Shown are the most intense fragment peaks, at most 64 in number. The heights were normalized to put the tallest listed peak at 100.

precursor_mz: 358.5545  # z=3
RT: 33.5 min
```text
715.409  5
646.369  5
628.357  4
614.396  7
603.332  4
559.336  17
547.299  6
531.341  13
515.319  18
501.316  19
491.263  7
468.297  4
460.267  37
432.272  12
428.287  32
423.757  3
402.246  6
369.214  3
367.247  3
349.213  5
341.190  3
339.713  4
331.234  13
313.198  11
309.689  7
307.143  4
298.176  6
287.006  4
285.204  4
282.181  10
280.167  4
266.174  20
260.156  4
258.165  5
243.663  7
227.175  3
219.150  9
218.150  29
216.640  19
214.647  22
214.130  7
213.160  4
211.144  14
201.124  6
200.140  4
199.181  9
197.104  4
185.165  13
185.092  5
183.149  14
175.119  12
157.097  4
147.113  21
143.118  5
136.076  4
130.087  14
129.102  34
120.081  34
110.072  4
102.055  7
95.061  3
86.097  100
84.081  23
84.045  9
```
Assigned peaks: 147.113 = y1; 218.150 = y2; 331.234 = y3; 428.287 = y4; 214.647 = y4^2; 515.319 = y5; 258.165 = y5^2; 214.130 = b2; 313.198 = b3; 460.267 = b4; 559.336 = b5; 646.369 = b6; 129.102 = y1-18; 130.087 = y1-17; 200.140 = y2-18; 201.124 = y2-17; 197.104 = b2-17; 628.357 = b6-18; 285.204 = a3; 432.272 = a4; 531.341 = a5; 157.097 = int. SP-28; 183.149 = int. PL-28; 185.092 = int. SP; 211.144 = int. PL; 280.167 = int. SPL-18; 282.181 = int. PLA; 298.176 = int. SPL; 369.214 = int. SPLA; 84.081 = immonium K-17; 86.097 = immonium L/I; 120.081 = immonium F
Potential peptides:
1) GRVFVSPLAK (confident, 99%)
Modifications: none; Elemental formula: C50H84N14O12; Monoisotopic mass: 1072.6393 Da; Backbone bonds with an ion: 8 of 9

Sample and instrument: The study's record names Homo sapiens and Mus musculus. Sample conditions: strain: hiPSC-derived induced neurons; material: induced neurons; time: 3 weeks; extract: postsynaptic density fraction. For digestion, trypsin was used. Run on Q Exactive, fragmented with HCD.